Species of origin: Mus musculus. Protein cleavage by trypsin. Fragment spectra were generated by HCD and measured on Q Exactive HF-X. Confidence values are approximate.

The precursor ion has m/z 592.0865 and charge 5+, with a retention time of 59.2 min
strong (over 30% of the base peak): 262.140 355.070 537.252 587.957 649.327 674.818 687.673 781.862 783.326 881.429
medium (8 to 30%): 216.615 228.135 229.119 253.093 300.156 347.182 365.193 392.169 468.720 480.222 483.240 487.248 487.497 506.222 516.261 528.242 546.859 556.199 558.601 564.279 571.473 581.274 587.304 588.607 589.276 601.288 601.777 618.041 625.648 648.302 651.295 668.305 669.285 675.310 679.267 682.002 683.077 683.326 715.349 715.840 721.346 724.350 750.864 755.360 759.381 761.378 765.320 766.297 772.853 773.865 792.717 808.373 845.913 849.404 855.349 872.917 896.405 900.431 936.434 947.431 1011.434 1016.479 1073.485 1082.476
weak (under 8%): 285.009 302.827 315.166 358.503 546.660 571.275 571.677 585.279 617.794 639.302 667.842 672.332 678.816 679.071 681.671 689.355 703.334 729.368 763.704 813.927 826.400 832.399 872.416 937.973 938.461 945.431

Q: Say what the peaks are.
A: 262.140: y2 +DK, 721.346: y6, 849.404: y7 +Q, 936.434: y8 +S, 468.720: y8^2, 1073.485: y9 +H, 537.252: y9^2, 358.503: y9^3, 601.288: y10^2 +Q, 674.818: y11^2 +F, 724.350: y12^2 +V, 483.240: y12^3, 781.862: y13^2 +D, 845.913: y14^2 +K, 564.279: y14^3, 881.429: y15^2 +A, 587.957: y15^3, 937.973: y16^2 +I, 625.648: y16^3, 649.327: y17^3 +A, 687.673: y18^3 +D, 763.704: y20^3 +DL, 792.717: y21^3 +S, 826.400: y22^3 +T, 546.660: y24^5 +HD, 228.135: b2 +NI, 365.193: b3 +H, 480.222: b4 +D, 581.274: b5 +T, 668.305: b6 +S, 783.326: b7 +D, 392.169: b7^2, 896.405: b8 +L, 1011.434: b9 +D, 506.222: b9^2, 1082.476: b10 +A, 755.360: b14^2, 703.334: b19^3, 528.242: y9-18^2, 715.349: y12-18^2, 715.840: y12-17^2, 772.853: y13-18^2, 872.416: y15-18^2, 872.917: y15-17^2, 347.182: b3-18, 765.320: b7-18, 766.297: b7-17, 589.276: b11-18^2, 229.119: int DL, 253.093: int HD, 300.156: int LDA, 315.166: int AKD, 546.859: y24^5 M+1

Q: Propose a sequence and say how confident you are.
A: NIHDTSDLDAIAKDVFQHSQSRTDDK
Match confidence: firm